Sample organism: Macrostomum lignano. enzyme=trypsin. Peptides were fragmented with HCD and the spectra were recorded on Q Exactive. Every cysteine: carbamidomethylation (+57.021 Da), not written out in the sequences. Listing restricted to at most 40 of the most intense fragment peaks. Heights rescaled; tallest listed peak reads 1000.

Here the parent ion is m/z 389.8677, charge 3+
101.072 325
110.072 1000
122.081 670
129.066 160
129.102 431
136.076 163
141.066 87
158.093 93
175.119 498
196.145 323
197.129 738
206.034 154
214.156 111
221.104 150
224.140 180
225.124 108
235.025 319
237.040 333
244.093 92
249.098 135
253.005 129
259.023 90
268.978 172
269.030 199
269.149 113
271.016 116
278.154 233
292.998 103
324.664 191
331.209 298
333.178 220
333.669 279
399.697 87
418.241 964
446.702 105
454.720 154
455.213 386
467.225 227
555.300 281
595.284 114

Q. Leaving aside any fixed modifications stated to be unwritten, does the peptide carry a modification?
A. Nope.

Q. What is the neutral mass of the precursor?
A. A neutral mass of 1166.581 Da follows from (m/z − 1.00728) × 3.

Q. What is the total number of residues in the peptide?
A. 10 residues in total.

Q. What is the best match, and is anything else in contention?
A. QLQDQHSGVR [very strong]

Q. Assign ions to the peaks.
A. {"175.119": "y1 +R", "331.209": "y3 +GV", "418.241": "y4 +S", "555.300": "y5 +H", "278.154": "y5(2+)", "399.697": "y7(2+) +DQ", "158.093": "y1-NH3", "269.149": "y5-H2O(2+)", "333.178": "y6-H2O(2+)", "333.669": "y6-NH3(2+)", "454.720": "y8-H2O(2+)", "455.213": "y8-NH3(2+)", "224.140": "b2-H2O", "225.124": "b2-NH3", "467.225": "b4-H2O", "595.284": "b5-H2O", "101.072": "a1", "214.156": "a2", "244.093": "internal-QD", "110.072": "imm(H)"}

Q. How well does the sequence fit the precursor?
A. The theoretical value, m/z 389.8670, yields a relative error of +1.7 ppm.